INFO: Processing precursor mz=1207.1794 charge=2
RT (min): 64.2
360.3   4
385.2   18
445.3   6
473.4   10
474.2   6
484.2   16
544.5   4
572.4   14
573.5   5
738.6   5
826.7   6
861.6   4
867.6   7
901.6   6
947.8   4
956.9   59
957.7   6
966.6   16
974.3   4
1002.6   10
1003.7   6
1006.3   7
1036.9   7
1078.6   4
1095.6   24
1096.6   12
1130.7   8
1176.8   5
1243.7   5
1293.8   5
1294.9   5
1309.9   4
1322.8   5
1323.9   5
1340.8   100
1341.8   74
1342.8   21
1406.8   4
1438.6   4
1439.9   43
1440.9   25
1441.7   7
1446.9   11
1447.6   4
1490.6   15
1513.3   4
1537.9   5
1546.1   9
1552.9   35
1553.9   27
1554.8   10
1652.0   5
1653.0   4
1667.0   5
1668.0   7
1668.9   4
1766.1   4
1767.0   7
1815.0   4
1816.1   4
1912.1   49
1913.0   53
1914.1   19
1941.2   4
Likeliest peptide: S(fo)SLSVPYVIVPLKTGLQEVEVK (outside chance); or SS(fo)LSVPYVIVPLKTGLQEVEVK (outside chance); or SSLS(fo)VPYVIVPLKTGLQEVEVK (outside chance); or (fo)-SSLSVPYVIVPLKTGLQEVEVK (outside chance)
From protein: Complement C3 (C3, P01024)
Residues: 892-913
Identified fragments for the first candidate:
y8 901.6
y9 1002.6
y10 1130.7
y11 1243.7
y12 1340.8
y13 1439.9
y14 1552.9
y15 1652.0
y15(2+) 826.7
y16 1815.0
y17 1912.1
y17(2+) 956.9
y18(2+) 1006.3
b8 861.6
y12-H2O 1322.8
b4-H2O 385.2
b5-H2O 484.2
y9+i 1003.7
y12-H2O+i 1323.9
y12+i 1341.8
y13+i 1440.9
y14+i 1553.9
y15+i 1653.0
y16+i 1816.1
y17+i 1913.0

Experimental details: Organism of origin: Homo sapiens. The study identifies human serum proteins that bind the snake-derived antimicrobial peptide Ctn[15-34], to understand its serum stability. Serum proteins were captured by affinity purification using a biotinylated Ahx-Ctn[15-34] bait, compared with control pull-downs, in triplicate. Protease used: trypsin. For these measurements the instrument was LTQ Orbitrap Velos and fragmentation was done by CID. Fragment masses are of low resolution, good to about 0.5 m/z.